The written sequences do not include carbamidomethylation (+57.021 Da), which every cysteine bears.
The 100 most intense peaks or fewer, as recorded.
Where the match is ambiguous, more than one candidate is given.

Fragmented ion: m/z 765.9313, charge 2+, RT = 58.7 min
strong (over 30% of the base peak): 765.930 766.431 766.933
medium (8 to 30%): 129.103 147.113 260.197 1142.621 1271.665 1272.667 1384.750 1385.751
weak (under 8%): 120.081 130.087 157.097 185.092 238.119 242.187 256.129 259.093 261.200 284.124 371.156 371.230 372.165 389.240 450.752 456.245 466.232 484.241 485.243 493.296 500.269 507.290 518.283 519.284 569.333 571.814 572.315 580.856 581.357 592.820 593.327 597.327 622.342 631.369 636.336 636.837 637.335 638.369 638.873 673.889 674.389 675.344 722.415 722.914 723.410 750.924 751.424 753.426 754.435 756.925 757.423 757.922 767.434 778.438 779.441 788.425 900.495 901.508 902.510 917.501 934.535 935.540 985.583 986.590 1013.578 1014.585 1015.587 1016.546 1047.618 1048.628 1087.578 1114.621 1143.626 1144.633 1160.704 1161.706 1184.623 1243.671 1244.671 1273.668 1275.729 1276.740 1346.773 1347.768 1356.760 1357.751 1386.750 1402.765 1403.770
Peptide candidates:
* SPADLIRFIEELK, probability 99%
PTMs: none
Molecular formula: C70H115N17O21
Monoisotopic mass: 1529.8453 Da
Protein: Protein OS-9 (OS9, Q13438)
Residues: 361-373
Species: Homo sapiens
Measured neutral mass: 1529.848 Da
Stretches of unproven order: none
Fragment assignments:
120.081,imm(F)
129.103,y1-H2O
130.087,y1-NH3
147.113,y1
157.097,a2
185.092,b2
238.119,b3-H2O
242.187,y2-H2O
256.129,b3
259.093,internal EE
260.197,y2
261.200,y2 13C
284.124,internal PAD
371.156,b4
371.230,y3-H2O
389.240,y3
450.752,b8^2
456.245,a5
466.232,b5-H2O
484.241,b5
485.243,b5 13C
500.269,y4-H2O
507.290,b9^2
518.283,y4
519.284,y4 13C
569.333,a6
571.814,b10^2
572.315,b10^2 13C
580.856,y9^2
581.357,y9^2 13C
597.327,b6
631.369,y5
636.336,b11^2
636.837,b11^2 13C
637.335,b11^2 13C2
638.369,y10^2
638.873,y10^2 13C
673.889,y11^2
674.389,y11^2 13C
722.415,y12^2
722.914,y12^2 13C
723.410,y12^2 13C2
753.426,b7
754.435,b7 13C
756.925,precursor-H2O^2
757.423,precursor-NH3^2
757.922,precursor-NH3^2 13C
765.930,precursor^2
766.431,precursor^2 13C
766.933,precursor^2 13C2
767.434,precursor^2 13C3
778.438,y6
779.441,y6 13C
900.495,b8
934.535,y7
935.540,y7 13C
985.583,a9
986.590,a9 13C
1013.578,b9
1014.585,b9 13C
1015.587,b9 13C2
1047.618,y8
1048.628,y8 13C
1114.621,a10
1142.621,b10
1143.626,b10 13C
1144.633,b10 13C2
1160.704,y9
1161.706,y9 13C
1243.671,a11
1244.671,a11 13C
1271.665,b11
1272.667,b11 13C
1273.668,b11 13C2
1275.729,y10
1276.740,y10 13C
1346.773,y11
1347.768,y11 13C
1356.760,a12
1384.750,b12
1385.751,b12 13C
1386.750,b12 13C2

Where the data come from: Sample organism: Homo sapiens. Cleavage enzyme: trypsin. Spectra were acquired by HCD fragmentation.